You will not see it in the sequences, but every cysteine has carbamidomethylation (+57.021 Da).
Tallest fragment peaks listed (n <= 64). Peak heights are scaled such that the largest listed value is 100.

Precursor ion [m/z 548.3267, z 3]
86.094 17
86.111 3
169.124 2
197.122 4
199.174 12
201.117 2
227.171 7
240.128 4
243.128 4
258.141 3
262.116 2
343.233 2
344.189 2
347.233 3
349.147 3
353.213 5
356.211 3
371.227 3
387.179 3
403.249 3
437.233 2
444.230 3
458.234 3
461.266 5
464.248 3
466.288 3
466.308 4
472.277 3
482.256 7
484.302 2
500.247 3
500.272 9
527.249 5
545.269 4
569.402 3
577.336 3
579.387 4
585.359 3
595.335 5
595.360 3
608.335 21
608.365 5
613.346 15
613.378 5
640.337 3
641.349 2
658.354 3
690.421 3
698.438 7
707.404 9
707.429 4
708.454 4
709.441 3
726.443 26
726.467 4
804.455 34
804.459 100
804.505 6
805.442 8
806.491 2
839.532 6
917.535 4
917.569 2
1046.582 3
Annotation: 347.23 (y(3)) | 461.27 (y(4)) | 608.34 (y(5)) | 707.40 (y(6)) | 804.46 (y(7)) | 917.54 (y(8)) | 1046.58 (y(9)) | 227.17 (b(2)) | 484.30 (b(5)) | 726.44 (b(7)) | 839.53 (b(8)) | 444.23 (y(4)-NH3) | 466.31 (b(5)-H2O) | 579.39 (b(6)-H2O) | 199.17 (a(2)) | 698.44 (a(7)) | 240.13 (internal IGS-H2O) | 243.13 (internal LE) | 258.14 (internal IGS) | 262.12 (internal FN) | 344.19 (internal PVF) | 349.15 (internal FNS) | 356.21 (internal LEI) | 371.23 (internal IIGS) | 387.18 (internal GSLE) | 458.23 (internal PVFN) | 545.27 (internal PVFNS) | 658.35 (internal PVFNSI) | 86.09 (imm L/I)
Likeliest peptide: LIIGSLEIPVFNSIK
Match confidence: 99%
Runners-up: nothing close
PTMs: none
Formula: C78H131N17O21
Monoisotopic mass: 1641.9705 Da
Intensity explained: 61%
Bond coverage: 9 of 14
Source protein: Glyceraldehyde-3-phosphate dehydrogenase (gapA, P55971)
Residues: 67-81
Precursor neutral mass: 1641.958 Da
Order not shown by the fragments: I3-S5, S13-K15

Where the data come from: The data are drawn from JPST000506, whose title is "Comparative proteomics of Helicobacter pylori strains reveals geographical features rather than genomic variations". Conditions of this sample: organism: Helicobacter pylori. The digesting enzyme was trypsin.